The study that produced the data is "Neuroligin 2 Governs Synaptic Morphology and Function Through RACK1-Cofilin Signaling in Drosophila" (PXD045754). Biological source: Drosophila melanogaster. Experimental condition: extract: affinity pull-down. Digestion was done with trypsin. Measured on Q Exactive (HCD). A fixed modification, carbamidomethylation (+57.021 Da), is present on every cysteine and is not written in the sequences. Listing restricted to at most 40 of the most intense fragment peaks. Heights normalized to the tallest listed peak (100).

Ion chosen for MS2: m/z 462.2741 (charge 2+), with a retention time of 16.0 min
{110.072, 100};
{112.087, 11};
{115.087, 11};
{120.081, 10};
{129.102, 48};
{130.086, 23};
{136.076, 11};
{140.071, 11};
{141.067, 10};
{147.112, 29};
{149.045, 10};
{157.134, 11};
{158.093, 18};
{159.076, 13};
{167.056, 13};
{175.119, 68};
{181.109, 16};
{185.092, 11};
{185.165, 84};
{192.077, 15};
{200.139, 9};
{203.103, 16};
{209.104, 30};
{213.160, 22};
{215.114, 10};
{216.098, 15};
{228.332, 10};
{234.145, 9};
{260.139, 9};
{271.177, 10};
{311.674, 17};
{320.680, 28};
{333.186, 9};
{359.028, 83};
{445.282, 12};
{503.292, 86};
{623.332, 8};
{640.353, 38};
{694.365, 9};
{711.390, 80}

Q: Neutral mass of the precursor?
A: The neutral mass is 922.534 Da, from (m/z − 1.00728) × 2.

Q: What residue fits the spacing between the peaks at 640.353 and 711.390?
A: The residue mass of alanine (A) is 71.037, which matches the gap of 71.037.

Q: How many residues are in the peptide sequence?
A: 8 amino acid residues.

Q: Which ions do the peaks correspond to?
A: y1 +R at 175.119, y4 +SQI at 503.292, y5 +H at 640.353, y5++ at 320.680, y6 +A at 711.390, b2 +VI at 213.160, y1-NH3 at 158.093, y2-NH3 at 271.177, y5-NH3 at 623.332, y5-H2O++ at 311.674, y6-NH3 at 694.365, a2 at 185.165, int(AH-CO) at 181.109, int(AH) at 209.104, int(SQ) at 216.098, immonium H at 110.072, immonium R-NH3 at 112.087

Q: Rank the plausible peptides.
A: VIAHSQIR [99%]

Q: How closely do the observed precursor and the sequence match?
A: The error is -1.3 ppm relative to the theoretical m/z of 462.2747.

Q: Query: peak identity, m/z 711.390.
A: Assignment for m/z 711.390: y6, i.e. the last 6 residues (AHSQIR), charge 1+.

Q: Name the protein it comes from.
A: Large ribosomal subunit protein uL3 (RpL3, O16797), residues 162 to 169 (shared; other genes: 2).